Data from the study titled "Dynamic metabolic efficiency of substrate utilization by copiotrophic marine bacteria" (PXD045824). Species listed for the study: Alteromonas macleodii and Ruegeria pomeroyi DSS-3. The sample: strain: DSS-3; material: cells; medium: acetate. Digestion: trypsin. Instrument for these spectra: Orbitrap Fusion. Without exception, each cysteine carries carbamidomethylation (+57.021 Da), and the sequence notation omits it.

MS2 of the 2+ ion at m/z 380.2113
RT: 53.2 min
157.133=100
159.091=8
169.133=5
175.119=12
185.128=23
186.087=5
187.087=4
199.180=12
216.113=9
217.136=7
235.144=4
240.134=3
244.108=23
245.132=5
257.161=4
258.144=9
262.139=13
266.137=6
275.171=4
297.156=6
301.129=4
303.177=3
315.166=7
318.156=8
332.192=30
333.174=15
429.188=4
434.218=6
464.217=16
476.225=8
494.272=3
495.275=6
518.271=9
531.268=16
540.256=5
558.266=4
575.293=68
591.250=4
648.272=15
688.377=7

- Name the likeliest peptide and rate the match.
  ALGWGQK [99%]

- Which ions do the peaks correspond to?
  275.171 y2
332.192 y3
518.271 y4
575.293 y5
688.377 y6
185.128 b2
257.161 y2-18
258.144 y2-17
315.166 y3-17
558.266 y5-17
157.133 a2
186.087 internal GQ
216.113 internal GW-28
244.108 internal GW
301.129 internal GWG
429.188 internal GWGQ
159.091 immonium W

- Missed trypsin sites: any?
  It has none.

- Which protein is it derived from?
  Corrinoid adenosyltransferase (cobO, Q5LX46, Ruegeria pomeroyi), residues 54 to 60.

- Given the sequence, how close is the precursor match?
  m/z calculated: 380.2110. Resulting error: +0.7 ppm.

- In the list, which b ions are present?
  b2.